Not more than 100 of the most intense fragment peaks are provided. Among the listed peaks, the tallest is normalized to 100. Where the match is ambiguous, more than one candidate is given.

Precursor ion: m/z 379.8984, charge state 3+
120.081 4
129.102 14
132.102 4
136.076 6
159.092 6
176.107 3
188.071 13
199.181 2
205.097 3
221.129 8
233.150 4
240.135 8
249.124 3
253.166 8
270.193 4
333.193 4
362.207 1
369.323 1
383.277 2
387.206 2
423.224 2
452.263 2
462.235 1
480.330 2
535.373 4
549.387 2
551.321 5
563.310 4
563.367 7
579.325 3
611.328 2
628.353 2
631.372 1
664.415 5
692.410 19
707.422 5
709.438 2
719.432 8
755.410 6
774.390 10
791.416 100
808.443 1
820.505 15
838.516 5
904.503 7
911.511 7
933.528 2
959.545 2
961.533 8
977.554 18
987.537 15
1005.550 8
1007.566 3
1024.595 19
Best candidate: ILRPPVEKW (0.90)
Matched intensity: 14%; Cleavages seen: 7 of 8; Protein: Terminal uridylyltransferase 7 (TUT7, Q5VYS8); Neutral mass: 1136.673 Da
Fragment annotation: 205.10 y1; 333.19 y2; 462.24 y3; 755.41 y6; 911.51 y7; 1024.60 y8; 383.28 b3; 480.33 b4; 1007.57 y8-17; 199.18 a2; 159.09 imm W

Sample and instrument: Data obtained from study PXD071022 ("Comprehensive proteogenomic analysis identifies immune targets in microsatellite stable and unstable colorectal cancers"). Sample: Homo sapiens. Recorded for this sample: material: primary tumor tissue (colon); clinical group: colorectal adenocarcinoma; extract: HLA class I peptides (W6/32 immunoprecipitation). No protease was added before measurement. The mass spectrometer was Orbitrap Ascend.